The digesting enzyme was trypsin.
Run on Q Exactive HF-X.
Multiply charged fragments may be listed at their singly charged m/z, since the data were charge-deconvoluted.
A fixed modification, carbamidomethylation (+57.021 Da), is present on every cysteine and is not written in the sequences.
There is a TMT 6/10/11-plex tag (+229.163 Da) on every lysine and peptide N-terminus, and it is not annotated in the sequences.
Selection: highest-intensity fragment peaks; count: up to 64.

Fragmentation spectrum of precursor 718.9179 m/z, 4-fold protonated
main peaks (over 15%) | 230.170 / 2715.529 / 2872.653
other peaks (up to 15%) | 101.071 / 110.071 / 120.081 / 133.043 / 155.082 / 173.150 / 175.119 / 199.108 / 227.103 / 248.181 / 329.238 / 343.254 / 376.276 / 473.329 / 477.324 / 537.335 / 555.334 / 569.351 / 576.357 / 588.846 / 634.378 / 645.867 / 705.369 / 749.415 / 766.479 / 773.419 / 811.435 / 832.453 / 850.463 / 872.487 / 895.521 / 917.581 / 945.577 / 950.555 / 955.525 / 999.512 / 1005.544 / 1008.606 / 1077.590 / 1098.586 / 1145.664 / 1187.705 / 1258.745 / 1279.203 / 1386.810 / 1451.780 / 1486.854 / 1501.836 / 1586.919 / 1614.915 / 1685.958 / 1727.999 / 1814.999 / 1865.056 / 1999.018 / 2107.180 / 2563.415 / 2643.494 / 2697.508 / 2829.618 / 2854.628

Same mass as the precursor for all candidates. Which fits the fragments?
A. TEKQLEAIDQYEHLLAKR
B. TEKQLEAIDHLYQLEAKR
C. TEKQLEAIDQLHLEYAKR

Best fit: C

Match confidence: 99%
Peaks accounted for:
mz,ion
2872.653,precursor
230.170,intact tag
1486.854,b9
1614.915,b10
110.071,imm(H)
1187.705,b6
1258.745,b7
1145.664,y7
1386.810,y9
175.119,y1
1727.999,b11
766.479,y4
945.577,b4
895.521,y5
1685.958,y12
1008.606,y6
1814.999,y13
101.071,imm(Q)
917.581,a4
1586.919,a10
1865.056,b12
1501.836,y10
2107.180,b14